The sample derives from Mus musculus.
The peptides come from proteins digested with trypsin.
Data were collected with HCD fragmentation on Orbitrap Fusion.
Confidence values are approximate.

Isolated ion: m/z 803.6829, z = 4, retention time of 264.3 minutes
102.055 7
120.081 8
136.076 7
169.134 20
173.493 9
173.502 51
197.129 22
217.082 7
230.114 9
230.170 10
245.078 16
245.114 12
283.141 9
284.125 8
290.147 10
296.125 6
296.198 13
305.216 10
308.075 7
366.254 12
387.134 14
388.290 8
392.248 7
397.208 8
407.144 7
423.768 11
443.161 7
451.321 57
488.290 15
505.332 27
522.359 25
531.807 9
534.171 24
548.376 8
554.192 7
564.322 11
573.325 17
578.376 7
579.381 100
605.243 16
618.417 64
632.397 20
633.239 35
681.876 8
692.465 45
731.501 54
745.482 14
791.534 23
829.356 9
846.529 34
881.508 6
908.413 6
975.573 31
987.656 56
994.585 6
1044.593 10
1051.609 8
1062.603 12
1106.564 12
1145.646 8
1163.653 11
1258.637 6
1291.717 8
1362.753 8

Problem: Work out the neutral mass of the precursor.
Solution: 3210.702 Da, which is the difference m/z − 1.00728 multiplied by 4.

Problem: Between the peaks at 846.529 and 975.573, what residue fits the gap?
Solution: A difference of 129.044 is observed; it matches glutamate (E), residue mass 129.043.

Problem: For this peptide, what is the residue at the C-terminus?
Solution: Lysine (K).

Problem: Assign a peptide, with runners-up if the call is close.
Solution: (tmtpro)-SILIDESTQATEPEC(cam)M(ox)VPVVLGAK(tmtpro)
Match probability: 99%
Could also be: none in contention

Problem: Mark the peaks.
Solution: {"Imm-E": 102.055, "int VP-CO": 169.134, "int VP": 197.129, "int ES": 217.082, "int TQ": 230.114, "int DE": 245.078, "int VPV": 296.198, "intact tag": 305.216, "int C(cam)M(ox)": 308.075, "int PEC(cam)": 387.134, "b1": 392.248, "int C(cam)M(ox)V": 407.144, "y1": 451.321, "b2": 505.332, "y2": 522.359, "int PEC(cam)M(ox)": 534.171, "y3": 579.381, "b3": 618.417, "int PEC(cam)M(ox)V": 633.239, "y4": 692.465, "b4": 731.501, "y5": 791.534, "b5": 846.529, "b6": 975.573, "y7": 987.656, "b7-H2O": 1044.593, "b7": 1062.603, "b8-H2O": 1145.646, "b8": 1163.653, "b9": 1291.717, "b10": 1362.753}

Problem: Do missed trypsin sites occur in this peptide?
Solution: Count: 0.